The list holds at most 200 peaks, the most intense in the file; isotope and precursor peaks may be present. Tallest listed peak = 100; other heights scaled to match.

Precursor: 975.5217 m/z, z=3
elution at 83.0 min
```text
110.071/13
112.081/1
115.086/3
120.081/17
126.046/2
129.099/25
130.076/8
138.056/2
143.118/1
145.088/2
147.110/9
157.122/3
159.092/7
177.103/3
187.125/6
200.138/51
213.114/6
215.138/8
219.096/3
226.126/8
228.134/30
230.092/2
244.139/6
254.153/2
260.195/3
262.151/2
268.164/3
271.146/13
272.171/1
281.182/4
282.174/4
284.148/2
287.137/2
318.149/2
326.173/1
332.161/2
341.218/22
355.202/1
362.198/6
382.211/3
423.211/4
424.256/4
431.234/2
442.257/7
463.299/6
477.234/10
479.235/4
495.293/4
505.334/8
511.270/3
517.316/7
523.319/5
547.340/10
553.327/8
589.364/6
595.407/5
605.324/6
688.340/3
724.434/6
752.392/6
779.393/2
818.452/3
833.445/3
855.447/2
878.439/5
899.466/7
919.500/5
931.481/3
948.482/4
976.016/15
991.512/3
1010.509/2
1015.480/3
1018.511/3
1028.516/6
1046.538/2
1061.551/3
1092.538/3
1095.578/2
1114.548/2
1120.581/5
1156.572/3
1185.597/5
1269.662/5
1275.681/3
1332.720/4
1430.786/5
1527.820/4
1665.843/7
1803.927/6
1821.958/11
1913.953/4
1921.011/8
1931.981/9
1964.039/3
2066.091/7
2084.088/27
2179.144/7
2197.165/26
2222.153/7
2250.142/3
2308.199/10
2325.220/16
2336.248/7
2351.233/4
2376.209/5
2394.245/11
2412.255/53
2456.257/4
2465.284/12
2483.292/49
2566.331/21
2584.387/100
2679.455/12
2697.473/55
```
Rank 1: NLLTASQIYVRPGLELQEFFKDQSK
Confidence: 0.99
Other contenders: none close
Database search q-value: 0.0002; Protein match: Plasma protease C1 inhibitor-like isoform X1 (SERPING1, A0AAD8CH81)
Labelled peaks:
mz,ion
120.08,F immonium
147.11,y1
200.14,a2
215.14,internal-LT
228.13,b2
268.16,internal-PGL
287.14,internal-ASQ
341.22,b3
362.20,y3
424.26,b4-H2O
477.23,y4
495.29,b5-H2O
605.32,y5
752.39,y6
899.47,y7
1010.51,y8-H2O
1028.52,y8
1156.57,y9
1269.66,y10
1665.84,y14
1803.93,y15-H2O
1821.96,y15
1921.01,y16
2066.09,y17-H2O
2084.09,y17
2179.14,y18-H2O
2197.17,y18
2308.20,y19-NH3
2325.22,y19
2394.25,y20-H2O
2412.26,y20
2465.28,y21-H2O
2483.29,y21
2566.33,y22-H2O
2584.39,y22
2679.46,y23-H2O
2697.47,y23

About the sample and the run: In terms of species, the sample is from Acipenser baerii. Sample conditions: material: seminal plasma; treatment: LH-RH injection. The sample was digested using trypsin. MS instrument: Orbitrap Exploris 480.